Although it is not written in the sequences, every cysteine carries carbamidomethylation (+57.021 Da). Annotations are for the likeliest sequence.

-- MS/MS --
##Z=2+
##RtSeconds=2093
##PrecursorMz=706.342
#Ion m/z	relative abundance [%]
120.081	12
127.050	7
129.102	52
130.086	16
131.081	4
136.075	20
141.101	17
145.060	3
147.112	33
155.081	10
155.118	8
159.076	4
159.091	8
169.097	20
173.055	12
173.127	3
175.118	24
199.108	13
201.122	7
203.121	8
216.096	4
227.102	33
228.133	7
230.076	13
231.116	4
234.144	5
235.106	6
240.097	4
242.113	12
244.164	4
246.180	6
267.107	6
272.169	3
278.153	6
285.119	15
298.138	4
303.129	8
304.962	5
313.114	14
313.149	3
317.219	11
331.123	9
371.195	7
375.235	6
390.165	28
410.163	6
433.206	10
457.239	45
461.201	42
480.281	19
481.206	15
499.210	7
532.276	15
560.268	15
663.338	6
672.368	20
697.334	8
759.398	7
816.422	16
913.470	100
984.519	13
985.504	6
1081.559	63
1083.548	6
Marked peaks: 131.081 int GT-CO, 141.101 int PA-CO, 145.060 a2, 155.081 int PG, 159.076 int GT, 169.097 int PA, 173.055 b2, 173.127 int SL-CO, 175.118 y1, 199.108 int TP, 201.122 int SL, 216.096 int GGT, 230.076 b3, 242.113 int PGS, 298.138 int PAE, 303.129 a4, 313.114 b4-H2O, 313.149 int GGTP, 331.123 b4, 371.195 y7-H2O 2+, 375.235 y3, 410.163 b5-H2O, 457.239 y9 2+, 481.206 b6-H2O, 499.210 b6, 532.276 y11-H2O 2+, 672.368 y6, 697.334 prec-H2O 2+, 759.398 y7, 816.422 y8, 913.470 y9, 1081.559 y11
Putative IDs:
  N[+0.9840]GGTPAPGSPAESLR (0.99)
Modifications: deamidation on N1
Monoisotopic mass: 1410.6739 Da
Cleavages seen: 9 of 14
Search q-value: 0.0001
Taxon: Mus musculus
Observed mass: 1410.669 Da
Residues whose order the peaks leave open: N1-G2, P5-A6, P10-E12, S13-L14

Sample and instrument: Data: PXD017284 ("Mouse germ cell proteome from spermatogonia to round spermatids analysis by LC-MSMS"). The sample was obtained from Mus musculus. Conditions of this sample: material: male germ cells; fraction: fraction 1. Peptides were generated by digestion with trypsin. The spectra come from Q Exactive HF, and fragmentation was by HCD.